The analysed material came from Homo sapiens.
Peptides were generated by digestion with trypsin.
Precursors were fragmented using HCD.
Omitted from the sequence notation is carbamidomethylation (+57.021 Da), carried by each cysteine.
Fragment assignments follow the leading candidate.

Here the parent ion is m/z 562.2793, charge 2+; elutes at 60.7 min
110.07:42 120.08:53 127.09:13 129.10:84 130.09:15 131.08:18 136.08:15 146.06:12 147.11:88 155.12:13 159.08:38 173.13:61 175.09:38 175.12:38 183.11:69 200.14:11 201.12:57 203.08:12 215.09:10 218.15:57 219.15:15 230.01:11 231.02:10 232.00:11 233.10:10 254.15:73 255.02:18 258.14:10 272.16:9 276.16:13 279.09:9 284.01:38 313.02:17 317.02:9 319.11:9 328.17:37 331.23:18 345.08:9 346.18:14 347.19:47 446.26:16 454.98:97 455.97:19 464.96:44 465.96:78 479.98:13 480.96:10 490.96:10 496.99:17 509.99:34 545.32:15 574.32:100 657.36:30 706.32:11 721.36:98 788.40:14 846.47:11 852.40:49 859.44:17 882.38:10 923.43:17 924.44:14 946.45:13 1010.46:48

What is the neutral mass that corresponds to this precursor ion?
From (m/z − 1.00728) × 2 we get 1122.544 Da.

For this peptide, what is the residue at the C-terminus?
Residue: lysine (K).

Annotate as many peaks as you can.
{"147.11": "y1+", "276.16": "y2+", "347.19": "y3+", "446.26": "y4+", "574.32": "y6+", "721.36": "y7+", "852.40": "y8+", "923.43": "y9+", "1010.46": "y10+", "201.12": "b2+", "272.16": "b3+", "129.10": "y1-H2O+", "130.09": "y1-NH3+", "258.14": "y2-H2O+", "657.36": "y7-CH4SO+", "788.40": "y8-CH4SO+", "859.44": "y9-CH4SO+", "183.11": "b2-H2O+", "254.15": "b3-H2O+", "173.13": "a2+", "131.08": "internal SA-CO", "159.08": "internal SA", "175.09": "internal AM-CO", "203.08": "internal AM", "279.09": "internal MM[Oxidation]"}

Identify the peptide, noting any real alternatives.
- LSAMM[Oxidation]GAVAEK, 0.98